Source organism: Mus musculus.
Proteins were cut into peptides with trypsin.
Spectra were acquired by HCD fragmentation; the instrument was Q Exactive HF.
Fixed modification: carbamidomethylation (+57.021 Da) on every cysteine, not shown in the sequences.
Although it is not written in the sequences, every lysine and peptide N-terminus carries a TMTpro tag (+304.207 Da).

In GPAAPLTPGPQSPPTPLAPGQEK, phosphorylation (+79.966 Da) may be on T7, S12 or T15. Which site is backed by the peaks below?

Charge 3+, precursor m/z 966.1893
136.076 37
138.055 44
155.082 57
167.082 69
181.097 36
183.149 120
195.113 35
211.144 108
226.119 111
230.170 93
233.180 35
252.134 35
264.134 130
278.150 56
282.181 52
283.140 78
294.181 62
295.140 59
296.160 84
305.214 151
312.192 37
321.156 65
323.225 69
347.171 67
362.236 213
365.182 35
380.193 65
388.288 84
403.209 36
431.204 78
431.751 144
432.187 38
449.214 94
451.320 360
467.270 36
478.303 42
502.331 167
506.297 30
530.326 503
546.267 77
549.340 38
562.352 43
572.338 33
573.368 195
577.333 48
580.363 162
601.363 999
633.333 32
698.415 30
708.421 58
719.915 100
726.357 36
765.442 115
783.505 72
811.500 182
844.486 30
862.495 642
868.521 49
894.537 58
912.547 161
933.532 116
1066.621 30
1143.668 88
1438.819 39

A fit to y11++ at 719.915 and y11+ at 1438.819 is obtained with S12 and not with T15. The evidence from b7+ at 912.547 and b9+ at 1066.621 fits S12 and not T7. The modification is placed on S12, which gives GPAAPLTPGPQS(ph)PPTPLAPGQEK.

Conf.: secure, 98%
Peak assignments: y1+ = 451.320, y2+ = 580.363, y3+ = 708.421, y4+ = 765.442, y5+ = 862.495, y5++ = 431.751, y6+ = 933.532, y6++ = 467.270, y8+ = 1143.668, y8++ = 572.338, y11+ = 1438.819, y11++ = 719.915, b1+ = 362.236, b3+ = 530.326, b4+ = 601.363, b5+ = 698.415, b6+ = 811.500, b7+ = 912.547, b9+ = 1066.621, y2-H2O+ = 562.352, y5-H2O+ = 844.486, b7-H2O+ = 894.537, a3+ = 502.331, a4+ = 573.368, a6+ = 783.505, int PG = 155.082, int PL-CO = 183.149, int PP = 195.113, int PL = 211.144, int PQ = 226.119, int PGP = 252.134, int PPT-H2O = 278.150, int APL = 282.181, int GPQ = 283.140, int PLT-H2O = 294.181, int PPT = 296.160, int PLT = 312.192, int PGPQ = 380.193, int PPTPL = 506.297, int PPTPLA = 577.333, cleaved tag = 305.214